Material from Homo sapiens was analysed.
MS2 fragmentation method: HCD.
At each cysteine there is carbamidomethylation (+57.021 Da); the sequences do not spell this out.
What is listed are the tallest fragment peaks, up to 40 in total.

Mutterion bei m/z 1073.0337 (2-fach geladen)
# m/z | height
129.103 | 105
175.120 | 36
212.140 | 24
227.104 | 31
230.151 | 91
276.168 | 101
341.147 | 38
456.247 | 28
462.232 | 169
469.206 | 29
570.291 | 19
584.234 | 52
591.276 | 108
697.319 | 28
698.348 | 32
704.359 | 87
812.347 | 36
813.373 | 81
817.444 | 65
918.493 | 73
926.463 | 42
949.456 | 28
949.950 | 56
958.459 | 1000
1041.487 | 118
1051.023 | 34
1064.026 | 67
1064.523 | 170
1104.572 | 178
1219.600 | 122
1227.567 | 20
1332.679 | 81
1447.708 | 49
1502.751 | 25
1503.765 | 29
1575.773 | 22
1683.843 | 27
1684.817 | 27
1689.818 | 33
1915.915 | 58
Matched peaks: 958.459 [y16^2] | 1104.572 [y9] | 1064.523 [precursor-NH3^2] | 462.232 [y4] | 1219.600 [y10] | 1041.487 [b9] | 591.276 [y5] | 276.168 [y2] | 230.151 [b2] | 704.359 [y6] | 813.373 [b7] | 1332.679 [y11] | 918.493 [y8] | 1064.026 [precursor-H2O^2] | 817.444 [y7] | 1915.915 [y16] | 949.950 [y16-NH3^2] | 584.234 [internal-PENQD] | 1447.708 [y12] | 926.463 [b8] | 341.147 [internal-PEN] | 175.120 [y1] | 1689.818 [y14] | 698.348 [b6] | 227.104 [internal-PE] | 469.206 [internal-PENQ] | 456.247 [b4] | 697.319 [internal-PENQDI] | 949.456 [y16-H2O^2] | 1683.843 [b14] | 212.140 [b2-H2O] | 1575.773 [y13] | 1227.567 [b10] | 570.291 [b5]
Best hit: TKPENQDIDWTLLEGETR (99%)
Modified residues: none | Elemental formula: C92H145N25O34 | Error: +6.6 ppm | Explained intensity: 93% | Bonds covered: 14 of 17 | Source protein: Plastin-3 (PLS3, P13797) | Position in protein: 381-398 | Neutral mass: 2144.053 Da | Order not fixed by the main ion series: T1-K2, P3-E4, G15-E16